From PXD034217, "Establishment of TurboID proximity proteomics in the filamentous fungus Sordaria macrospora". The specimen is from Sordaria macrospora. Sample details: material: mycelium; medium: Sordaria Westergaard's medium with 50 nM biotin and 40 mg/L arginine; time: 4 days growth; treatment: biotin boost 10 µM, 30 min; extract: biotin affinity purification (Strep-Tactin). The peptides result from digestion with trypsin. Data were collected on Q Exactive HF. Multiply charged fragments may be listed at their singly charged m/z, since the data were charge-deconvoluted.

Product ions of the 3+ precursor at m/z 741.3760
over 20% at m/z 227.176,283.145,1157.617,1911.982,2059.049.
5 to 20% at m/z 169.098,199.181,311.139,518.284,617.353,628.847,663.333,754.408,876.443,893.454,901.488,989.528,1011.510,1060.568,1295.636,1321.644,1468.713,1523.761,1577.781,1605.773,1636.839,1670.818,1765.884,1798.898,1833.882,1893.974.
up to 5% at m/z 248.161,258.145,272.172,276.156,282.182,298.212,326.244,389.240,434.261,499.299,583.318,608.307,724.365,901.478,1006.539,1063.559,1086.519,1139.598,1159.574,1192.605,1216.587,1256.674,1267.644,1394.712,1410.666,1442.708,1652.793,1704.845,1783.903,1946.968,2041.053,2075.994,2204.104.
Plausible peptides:
  YFLSRPEIGEEFHVELEK (prob. 99%)
Mods: none
Chemical formula: C103H152N24O31
Mass error: +0.3 ppm
Matched intensity: 47%
Bond coverage: 14 of 17
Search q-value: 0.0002
Taxon: Sordaria macrospora
Neutral mass: 2221.106 Da
Order taken from the database: S4-E7
Annotated peaks:
| m/z | ion |
|---|---|
| 258.145 | y(2)-H2O |
| 276.156 | y(2) |
| 283.145 | a(2) |
| 311.139 | b(2) |
| 389.240 | y(3) |
| 518.284 | y(4) |
| 617.353 | y(5) |
| 754.408 | y(6) |
| 893.454 | b(7) |
| 901.478 | y(7) |
| 1006.539 | b(8) |
| 1063.559 | b(9) |
| 1159.574 | y(9) |
| 1192.605 | b(10) |
| 1216.587 | y(10) |
| 1321.644 | b(11) |
| 1468.713 | b(12) |
| 1577.781 | a(13) |
| 1605.773 | b(13) |
| 1704.845 | b(14) |
| 1798.898 | y(15) |
| 1833.882 | b(15) |
| 1893.974 | y(16)-H2O |
| 1911.982 | y(16) |
| 1946.968 | b(16) |
| 2041.053 | y(17)-H2O |
| 2059.049 | y(17) |
| 2075.994 | b(17) |